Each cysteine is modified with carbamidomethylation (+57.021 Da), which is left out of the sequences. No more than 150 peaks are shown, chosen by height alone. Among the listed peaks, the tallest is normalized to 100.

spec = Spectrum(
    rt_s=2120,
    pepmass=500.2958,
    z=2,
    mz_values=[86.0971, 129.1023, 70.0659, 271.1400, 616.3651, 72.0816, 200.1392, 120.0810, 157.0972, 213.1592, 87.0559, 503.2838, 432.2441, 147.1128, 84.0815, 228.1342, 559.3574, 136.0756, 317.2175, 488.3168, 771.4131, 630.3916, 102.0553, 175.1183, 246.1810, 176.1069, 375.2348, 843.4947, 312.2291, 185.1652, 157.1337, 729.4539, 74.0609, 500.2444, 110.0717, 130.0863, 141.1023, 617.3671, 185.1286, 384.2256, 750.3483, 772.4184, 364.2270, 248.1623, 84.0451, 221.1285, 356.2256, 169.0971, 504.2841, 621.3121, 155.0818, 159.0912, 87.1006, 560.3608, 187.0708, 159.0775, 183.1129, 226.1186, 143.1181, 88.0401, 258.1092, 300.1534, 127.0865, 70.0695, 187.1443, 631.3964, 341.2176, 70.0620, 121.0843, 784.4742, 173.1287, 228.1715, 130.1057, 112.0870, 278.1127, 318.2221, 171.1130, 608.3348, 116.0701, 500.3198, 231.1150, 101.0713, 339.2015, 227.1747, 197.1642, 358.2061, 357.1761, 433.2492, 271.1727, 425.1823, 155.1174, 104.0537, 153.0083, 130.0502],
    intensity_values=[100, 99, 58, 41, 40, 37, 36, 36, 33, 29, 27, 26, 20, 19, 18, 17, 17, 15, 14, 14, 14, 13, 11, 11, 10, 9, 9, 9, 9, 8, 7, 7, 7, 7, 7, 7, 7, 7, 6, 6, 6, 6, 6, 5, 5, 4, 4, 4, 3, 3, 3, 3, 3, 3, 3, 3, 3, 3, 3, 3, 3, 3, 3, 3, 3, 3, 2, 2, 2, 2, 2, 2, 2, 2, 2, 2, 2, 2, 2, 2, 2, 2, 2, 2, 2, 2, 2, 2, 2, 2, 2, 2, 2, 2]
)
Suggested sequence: GVNILAN[Deamidated]AVK
ID confidence: very strong, 99%
Modifications: deamidation on N7; Monoisotopic mass: 998.5760 Da; Share of listed intensity explained: 61%; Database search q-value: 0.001; Protein match: Chaperonin GroEL (groEL, B8H163); Protein positions: 19-28; Protein's organism: Caulobacter vibrioides
Labelled peaks: 72.0816 (immonium V), 84.0815 (immonium K-NH3), 86.0971 (immonium L/I), 87.0559 (immonium N), 87.1006 (immonium L/I isotope), 129.1023 (a2), 130.0863 (y1-NH3), 130.1057 (a2 isotope), 143.1181 (internal AV-CO), 147.1128 (y1), 157.0972 (b2), 157.1337 (internal LA-CO), 159.0775 (internal AN[Deamidated]-CO), 171.1130 (internal AV), 185.1286 (internal LA), 187.0708 (internal AN[Deamidated]), 200.1392 (internal NI-CO), 227.1747 (internal IL), 228.1342 (internal NI), 228.1715 (y2-H2O), 246.1810 (y2), 258.1092 (internal AN[Deamidated]A), 271.1400 (b3), 300.1534 (internal LAN[Deamidated]), 317.2175 (y3), 318.2221 (y3 isotope), 341.2176 (internal NIL), 357.1761 (internal AN[Deamidated]AV), 384.2256 (b4), 432.2441 (y4), 433.2492 (y4 isotope), 503.2838 (y5), 504.2841 (y5 isotope), 616.3651 (y6), 617.3671 (y6 isotope), 729.4539 (y7), 843.4947 (y8)

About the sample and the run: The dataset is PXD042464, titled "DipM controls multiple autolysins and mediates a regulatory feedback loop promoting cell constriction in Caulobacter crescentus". Source organism: Caulobacter vibrioides. Sample conditions: strain: NA1000 derivative; material: cells; extract: anti-FLAG co-immunoprecipitation after formaldehyde crosslinking. Proteolytic enzyme: trypsin. Tandem mass spectra were obtained on Q Exactive Plus by means of HCD fragmentation.